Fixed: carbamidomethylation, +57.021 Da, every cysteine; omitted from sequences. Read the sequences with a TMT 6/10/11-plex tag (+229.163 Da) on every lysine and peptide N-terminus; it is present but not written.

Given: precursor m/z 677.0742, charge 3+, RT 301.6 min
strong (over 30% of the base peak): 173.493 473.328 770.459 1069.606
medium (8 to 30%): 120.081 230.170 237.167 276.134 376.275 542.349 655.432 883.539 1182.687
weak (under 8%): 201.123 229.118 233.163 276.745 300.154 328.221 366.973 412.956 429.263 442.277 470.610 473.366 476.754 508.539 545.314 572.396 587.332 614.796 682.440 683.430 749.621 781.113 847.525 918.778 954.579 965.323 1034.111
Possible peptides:
* QALLDLADLFQVPK [0.99]
Formula: C89[13C]8H159N19[15N]2O25
Backbone bonds with an ion: 11 of 13
Stretches of unproven order: Q1-A2, F10-Q11
Fragment ions:
ion	m/z
y1	376.275
y2	473.328
y2(2+)	237.167
y3	572.396
y5	847.525
b2	429.263
b3	542.349
b4	655.432
b5	770.459
b6	883.539
b7	954.579
b8	1069.606
b9	1182.687
y4-18	682.440
y4-17	683.430
int. LD-28	201.123
int. LD	229.118
int. FQ	276.134
int. DLA	300.154
immonium F	120.081
cleaved tag	230.170

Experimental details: Origin (species): Sus scrofa domesticus. Conditions of this sample: strain: Large White; material: myocardial tissue. The protease here was trypsin. Data were collected with HCD fragmentation on Orbitrap Fusion.